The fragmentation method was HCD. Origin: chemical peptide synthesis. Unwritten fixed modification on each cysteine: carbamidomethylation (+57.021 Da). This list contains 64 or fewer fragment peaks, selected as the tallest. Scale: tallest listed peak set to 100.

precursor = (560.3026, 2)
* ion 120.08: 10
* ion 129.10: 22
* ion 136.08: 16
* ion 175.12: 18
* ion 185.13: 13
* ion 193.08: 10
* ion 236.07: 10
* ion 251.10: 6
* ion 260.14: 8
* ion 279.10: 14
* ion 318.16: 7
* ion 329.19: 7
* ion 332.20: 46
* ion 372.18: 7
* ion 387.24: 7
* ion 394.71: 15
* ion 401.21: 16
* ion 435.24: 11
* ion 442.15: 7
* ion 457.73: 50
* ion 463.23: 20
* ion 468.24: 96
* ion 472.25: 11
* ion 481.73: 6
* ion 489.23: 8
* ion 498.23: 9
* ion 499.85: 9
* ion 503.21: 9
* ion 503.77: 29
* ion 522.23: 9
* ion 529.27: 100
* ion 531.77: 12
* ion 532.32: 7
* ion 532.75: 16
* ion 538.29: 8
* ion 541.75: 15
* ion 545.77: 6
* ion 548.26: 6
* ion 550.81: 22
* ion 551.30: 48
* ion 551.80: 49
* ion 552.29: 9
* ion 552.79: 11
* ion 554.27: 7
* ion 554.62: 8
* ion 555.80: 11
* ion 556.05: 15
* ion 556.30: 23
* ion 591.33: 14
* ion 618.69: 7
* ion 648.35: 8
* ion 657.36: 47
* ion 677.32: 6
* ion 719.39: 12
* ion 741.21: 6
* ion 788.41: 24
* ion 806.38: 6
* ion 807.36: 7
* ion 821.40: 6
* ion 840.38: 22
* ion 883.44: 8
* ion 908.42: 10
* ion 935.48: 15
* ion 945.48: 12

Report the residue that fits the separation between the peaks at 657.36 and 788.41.
Peak-to-peak difference 131.05; matches methionine (M), residue mass 131.04.

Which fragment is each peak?
175.12,y_1+ +R
401.21,y_3+ +PE
472.25,y_4+ +A
529.27,y_5+ +G
657.36,y_6+ +K
329.19,y_6++
788.41,y_7+ +M
394.71,y_7++
935.48,y_8+ +F
468.24,y_8++
185.13,b_2+ +LA
332.20,b_3+ +F
463.23,b_4+ +M
591.33,b_5+ +K
648.35,b_6+ +G
719.39,b_7+ +A
945.48,b_9+ +PE
435.24,a_4+
551.30,p-H2O++
260.14,internal-MK
120.08,imm F
551.80,p-H2O++ isotope

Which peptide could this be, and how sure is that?
1. LAFMKGAPER - confident

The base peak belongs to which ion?
It is y_5+ at m/z 529.27: the last 5 residues (GAPER), charge 1+.